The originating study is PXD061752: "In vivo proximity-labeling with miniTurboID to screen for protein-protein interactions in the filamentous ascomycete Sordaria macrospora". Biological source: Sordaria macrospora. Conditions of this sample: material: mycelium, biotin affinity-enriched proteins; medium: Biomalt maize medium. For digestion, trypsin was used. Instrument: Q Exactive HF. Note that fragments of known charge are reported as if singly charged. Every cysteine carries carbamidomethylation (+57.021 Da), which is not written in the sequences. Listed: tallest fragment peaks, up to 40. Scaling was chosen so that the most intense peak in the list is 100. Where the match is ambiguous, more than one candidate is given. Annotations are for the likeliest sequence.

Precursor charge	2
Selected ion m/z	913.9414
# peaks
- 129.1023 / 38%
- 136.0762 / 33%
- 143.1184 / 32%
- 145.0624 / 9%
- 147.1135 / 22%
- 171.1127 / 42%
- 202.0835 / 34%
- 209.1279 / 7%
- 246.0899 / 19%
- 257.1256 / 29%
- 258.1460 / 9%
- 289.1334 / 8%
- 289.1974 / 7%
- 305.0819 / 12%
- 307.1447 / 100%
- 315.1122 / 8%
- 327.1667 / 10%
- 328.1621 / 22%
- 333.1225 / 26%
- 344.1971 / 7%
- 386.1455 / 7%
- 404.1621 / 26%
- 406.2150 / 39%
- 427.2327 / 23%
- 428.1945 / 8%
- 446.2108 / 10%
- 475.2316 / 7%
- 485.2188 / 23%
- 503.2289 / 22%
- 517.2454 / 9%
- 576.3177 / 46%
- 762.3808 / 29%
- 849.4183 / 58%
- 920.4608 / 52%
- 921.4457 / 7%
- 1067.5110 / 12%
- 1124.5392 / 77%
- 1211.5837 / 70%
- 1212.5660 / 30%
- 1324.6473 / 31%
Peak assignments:
307.1447: y_2
1124.5392: y_11
1211.5837: y_12
849.4183: y_8
920.4608: y_9
576.3177: y_5
171.1127: b_2
406.2150: y_3
129.1023: y_1-H2O
202.0835: internal SGG
143.1184: a_2
1324.6473: y_13
762.3808: y_7
333.1225: internal SGGM
485.2188: b_6-H2O
147.1135: y_1
503.2289: b_6
246.0899: internal GGM
1067.5110: y_10
258.1460: b_3
145.0624: internal SG
289.1334: y_2-H2O
475.2316: a_6
Putative peptide: VASGGMLSGFASGEGLVCK
Match confidence: 0.99
Mods: only the fixed ones
Calculated mass: 1825.8703 Da
Precursor error: -1.1 ppm
Share of listed intensity explained: 76%
Protein match: Altered inheritance of mitochondria protein 24, mitochondrial (SMACR_08357, A0A8S8ZPK5)
Species: Sordaria macrospora
Stretches of unproven order: V1-A2, G4-M6, G13-E14, G15-L16